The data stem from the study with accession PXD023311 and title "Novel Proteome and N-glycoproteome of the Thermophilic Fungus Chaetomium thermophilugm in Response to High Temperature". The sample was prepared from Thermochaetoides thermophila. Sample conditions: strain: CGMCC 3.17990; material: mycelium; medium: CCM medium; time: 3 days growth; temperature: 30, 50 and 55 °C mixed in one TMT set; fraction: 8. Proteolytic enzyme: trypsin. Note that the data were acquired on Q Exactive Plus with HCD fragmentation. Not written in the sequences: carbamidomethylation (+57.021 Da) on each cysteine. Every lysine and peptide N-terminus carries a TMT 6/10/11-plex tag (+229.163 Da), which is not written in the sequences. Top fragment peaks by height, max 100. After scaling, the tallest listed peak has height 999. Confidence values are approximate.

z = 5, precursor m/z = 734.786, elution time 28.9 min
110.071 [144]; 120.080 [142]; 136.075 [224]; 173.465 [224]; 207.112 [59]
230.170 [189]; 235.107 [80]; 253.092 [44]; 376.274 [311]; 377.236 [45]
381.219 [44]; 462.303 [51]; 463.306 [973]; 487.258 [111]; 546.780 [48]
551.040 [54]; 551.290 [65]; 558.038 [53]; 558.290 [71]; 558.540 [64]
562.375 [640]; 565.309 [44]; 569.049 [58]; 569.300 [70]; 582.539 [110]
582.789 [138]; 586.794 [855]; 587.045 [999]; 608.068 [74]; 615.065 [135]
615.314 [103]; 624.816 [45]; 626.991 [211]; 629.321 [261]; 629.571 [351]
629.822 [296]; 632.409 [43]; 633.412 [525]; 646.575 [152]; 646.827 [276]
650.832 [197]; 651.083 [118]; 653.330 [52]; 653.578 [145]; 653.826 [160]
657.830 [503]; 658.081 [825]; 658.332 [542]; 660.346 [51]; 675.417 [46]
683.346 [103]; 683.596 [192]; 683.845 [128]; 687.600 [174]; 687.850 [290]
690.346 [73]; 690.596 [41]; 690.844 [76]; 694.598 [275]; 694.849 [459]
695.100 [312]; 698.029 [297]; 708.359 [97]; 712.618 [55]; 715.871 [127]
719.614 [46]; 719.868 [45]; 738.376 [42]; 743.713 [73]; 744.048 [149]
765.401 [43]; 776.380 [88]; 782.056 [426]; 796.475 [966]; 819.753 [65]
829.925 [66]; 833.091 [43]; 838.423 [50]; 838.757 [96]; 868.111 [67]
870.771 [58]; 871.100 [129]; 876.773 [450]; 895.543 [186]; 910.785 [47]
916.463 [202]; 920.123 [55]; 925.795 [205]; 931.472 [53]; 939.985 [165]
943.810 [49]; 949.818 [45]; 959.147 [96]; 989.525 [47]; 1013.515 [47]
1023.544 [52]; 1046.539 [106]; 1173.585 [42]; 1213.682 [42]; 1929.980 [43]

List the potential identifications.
{"FPMRPDRPTWHLDVNHDLGNFVYAVSK": 0.99}

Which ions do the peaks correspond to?
110.071 = imm(H); 120.080 = imm(F); 136.075 = imm(Y); 230.170 = tag ion; 376.274 = y1; 377.236 = b1; 381.219 = b4^2; 463.306 = y2; 487.258 = b6^2; 562.375 = y3; 565.309 = b7^2; 626.991 = b13^3; 633.412 = y4; 698.029 = b15^3; 743.713 = b16^3; 744.048 = b16^3+i; 782.056 = b17^3; 796.475 = y5; 819.753 = b18^3; 838.757 = b19^3; 876.773 = b20^3; 895.543 = y6; 925.795 = b21^3; 931.472 = b13-17^2; 939.985 = b13^2; 989.525 = b14^2; 1046.539 = b15^2; 1213.682 = y9